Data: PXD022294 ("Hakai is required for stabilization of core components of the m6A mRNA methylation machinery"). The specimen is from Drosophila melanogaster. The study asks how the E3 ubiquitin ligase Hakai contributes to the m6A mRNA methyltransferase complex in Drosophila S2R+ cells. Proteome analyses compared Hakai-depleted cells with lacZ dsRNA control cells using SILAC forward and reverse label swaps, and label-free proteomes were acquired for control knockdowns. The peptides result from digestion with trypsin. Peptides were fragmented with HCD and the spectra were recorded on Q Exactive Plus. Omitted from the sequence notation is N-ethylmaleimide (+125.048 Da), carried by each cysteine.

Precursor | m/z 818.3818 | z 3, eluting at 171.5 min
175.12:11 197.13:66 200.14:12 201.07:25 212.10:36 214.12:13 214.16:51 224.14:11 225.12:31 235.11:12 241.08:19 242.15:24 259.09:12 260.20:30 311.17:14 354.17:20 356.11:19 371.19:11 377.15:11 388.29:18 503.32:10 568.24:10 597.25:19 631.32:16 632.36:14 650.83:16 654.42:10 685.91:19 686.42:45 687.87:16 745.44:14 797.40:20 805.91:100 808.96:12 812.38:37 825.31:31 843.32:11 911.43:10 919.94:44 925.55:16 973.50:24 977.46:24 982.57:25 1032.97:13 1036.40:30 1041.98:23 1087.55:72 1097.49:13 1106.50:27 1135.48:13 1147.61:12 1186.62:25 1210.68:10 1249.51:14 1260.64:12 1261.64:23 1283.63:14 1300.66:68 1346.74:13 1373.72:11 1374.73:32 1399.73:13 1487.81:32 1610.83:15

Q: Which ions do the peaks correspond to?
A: 212.10: int. PN; 214.12: int. NV; 214.16: a2+; 224.14: b2-H2O+; 225.12: b2-NH3+; 241.08: int. EE-H2O; 242.15: b2+; 259.09: int. EE; 260.20: y2+; 311.17: int. PNV; 354.17: b3-NH3+; 371.19: b3+; 388.29: y3+; 503.32: y4+; 597.25: b5-H2O+; 632.36: y5+; 650.83: y10++; 745.44: y6+; 797.40: y13-NH3++; 805.91: y13++; 812.38: prec-H2O+++; 825.31: b6-H2O+; 843.32: b6+; 911.43: y14-NH3++; 919.94: y14++; 973.50: y7+; 977.46: y15++; 1032.97: y16-H2O++; 1036.40: b8-H2O+; 1041.98: y16++; 1087.55: y8+; 1106.50: y17++; 1135.48: b9-H2O+; 1186.62: y9+; 1249.51: b10-H2O+; 1283.63: y10-NH3+; 1300.66: y10+; 1399.73: y11+; 1610.83: y13+

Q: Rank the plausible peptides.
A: QLEEDCPNVNVNCLEDKIK
Conf.: 99%

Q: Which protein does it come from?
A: Drosophila dodeca-satellite protein 1 (Dp1, Q9U982), residues 407 to 425.

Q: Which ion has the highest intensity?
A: m/z 805.91 is y13++: the last 13 residues (PNVNVNCLEDKIK), charge 2+.